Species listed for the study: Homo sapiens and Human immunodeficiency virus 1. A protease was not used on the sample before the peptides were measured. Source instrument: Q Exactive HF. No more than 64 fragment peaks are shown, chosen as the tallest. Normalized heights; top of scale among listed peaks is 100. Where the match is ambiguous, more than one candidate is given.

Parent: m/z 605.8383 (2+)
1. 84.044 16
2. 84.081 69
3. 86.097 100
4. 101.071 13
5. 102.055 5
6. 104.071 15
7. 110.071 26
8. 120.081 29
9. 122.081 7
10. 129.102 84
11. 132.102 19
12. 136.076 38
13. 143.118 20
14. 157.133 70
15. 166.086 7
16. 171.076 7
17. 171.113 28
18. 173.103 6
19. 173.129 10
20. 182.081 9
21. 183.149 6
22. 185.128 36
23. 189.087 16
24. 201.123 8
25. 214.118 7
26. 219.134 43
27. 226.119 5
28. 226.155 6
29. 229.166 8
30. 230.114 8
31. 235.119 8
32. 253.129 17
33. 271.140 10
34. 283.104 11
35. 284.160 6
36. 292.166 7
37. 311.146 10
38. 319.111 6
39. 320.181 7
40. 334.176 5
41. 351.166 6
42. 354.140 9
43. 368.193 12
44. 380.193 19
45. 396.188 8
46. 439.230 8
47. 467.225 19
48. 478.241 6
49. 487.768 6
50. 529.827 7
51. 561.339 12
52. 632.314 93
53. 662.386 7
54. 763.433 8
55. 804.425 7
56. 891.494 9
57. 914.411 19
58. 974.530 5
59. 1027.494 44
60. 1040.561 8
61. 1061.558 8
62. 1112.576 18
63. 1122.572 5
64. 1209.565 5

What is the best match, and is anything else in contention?
VAYKVTTQTSL (99%)

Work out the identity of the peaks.
Q-NH3 immonium = 84.04; K-NH3 immonium = 84.08; L/I immonium = 86.10; Q immonium = 101.07; y1 = 132.10; Y immonium = 136.08; a2 = 143.12; b2 = 171.11; y2-H2O = 201.12; y2 = 219.13; y3 = 320.18; b3 = 334.18; b9-H2O^2 = 487.77; b5 = 561.34; b6 = 662.39; b7 = 763.43; b8 = 891.49; b9-H2O = 974.53; y9 = 1040.56; b10-H2O = 1061.56

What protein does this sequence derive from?
Sorting nexin-1 (SNX1, Q13596, Homo sapiens), residues 163 to 173.

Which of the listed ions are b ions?
b2, b3, b5, b6, b7 and b8.